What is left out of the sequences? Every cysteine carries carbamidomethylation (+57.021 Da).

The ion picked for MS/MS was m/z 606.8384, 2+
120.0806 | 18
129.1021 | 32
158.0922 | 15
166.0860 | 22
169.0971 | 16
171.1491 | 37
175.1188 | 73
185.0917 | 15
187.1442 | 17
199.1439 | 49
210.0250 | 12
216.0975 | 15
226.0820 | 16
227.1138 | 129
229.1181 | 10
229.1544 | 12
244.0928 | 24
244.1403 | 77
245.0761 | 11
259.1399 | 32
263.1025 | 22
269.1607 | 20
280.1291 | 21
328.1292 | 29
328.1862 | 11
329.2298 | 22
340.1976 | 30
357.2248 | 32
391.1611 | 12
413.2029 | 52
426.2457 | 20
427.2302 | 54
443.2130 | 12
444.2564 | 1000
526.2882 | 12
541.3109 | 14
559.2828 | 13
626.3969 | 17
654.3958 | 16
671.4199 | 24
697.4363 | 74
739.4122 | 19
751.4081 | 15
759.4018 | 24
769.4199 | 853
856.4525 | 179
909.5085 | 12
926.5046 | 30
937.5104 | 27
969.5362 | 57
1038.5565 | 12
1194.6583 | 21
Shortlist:
- SRLPSIDPATR	almost certain
Chemical formula: C51H89N17O17 | Calculated mass: 1211.6622 Da | Error: +0.0 ppm | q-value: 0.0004 | Source protein: Nucleolar GTP-binding protein 1 (nog-1, O44411) | Residues: 160-170
Fragment ions: 444.26 y4; 769.42 b7; 856.45 y8; 227.11 b2-NH3; 244.14 b2; 175.12 y1; 969.54 y9; 427.23 y4-NH3; 413.20 int. PSID; 357.22 b3; 259.14 y2-NH3; 340.20 b3-NH3; 937.51 b9; 759.40 y7; 329.23 a3; 426.25 y4-H2O; 626.40 a6; 169.10 int. PA; 654.40 b6; 751.41 b7-H2O; 158.09 y1-NH3; 185.09 int. PS; 541.31 b5; 559.28 y5; 1038.56 b10; 229.12 int. ID

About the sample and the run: Material from Caenorhabditis elegans was analysed. Sample conditions: strain: syp-4::ha(ie29); gfp::cosa-1(meIs8); genotype: HA-tagged SYP-4, GFP-tagged COSA-1; material: meiotic nuclei from germline; time: young adult (48 hours after L1); medium: peptone-enriched nematode growth medium with E. coli OP50; treatment: bait: anti-HA antibody (SYP-4::HA); extract: anti-HA immunoprecipitation, in-gel digestion. Digestion enzyme: chymotrypsin.